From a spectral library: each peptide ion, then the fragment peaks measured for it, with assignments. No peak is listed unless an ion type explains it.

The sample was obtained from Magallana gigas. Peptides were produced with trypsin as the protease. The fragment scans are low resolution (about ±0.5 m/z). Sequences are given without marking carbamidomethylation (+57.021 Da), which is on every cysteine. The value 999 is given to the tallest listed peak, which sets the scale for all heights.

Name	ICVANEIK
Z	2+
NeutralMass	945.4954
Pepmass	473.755
(464.41, 999) prec-H2O++
(673.41, 380) y6
(574.31, 122) y5
(274.21, 121) b2
(674.39, 78) y6 isotope
(503.31, 61) y4
(373.26, 50) b3
(833.39, 48) y7
(260.27, 31) y2
(246.23, 30) a2
(782.36, 29) b7-H2O
(575.34, 27) y5 isotope
(426.26, 25) b4-H2O
P(correct): 99%

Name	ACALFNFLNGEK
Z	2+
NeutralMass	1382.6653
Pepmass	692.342
(683.53, 999) prec-H2O++
(968.47, 580) y8
(821.47, 449) y7
(563.25, 325) b5
(1152.58, 278) y10
(1081.52, 208) y9
(303.23, 175) b3
(447.32, 161) y4
(560.33, 150) y5
(807.41, 135) b7-NH3
(707.42, 135) y6
P(correct): 99%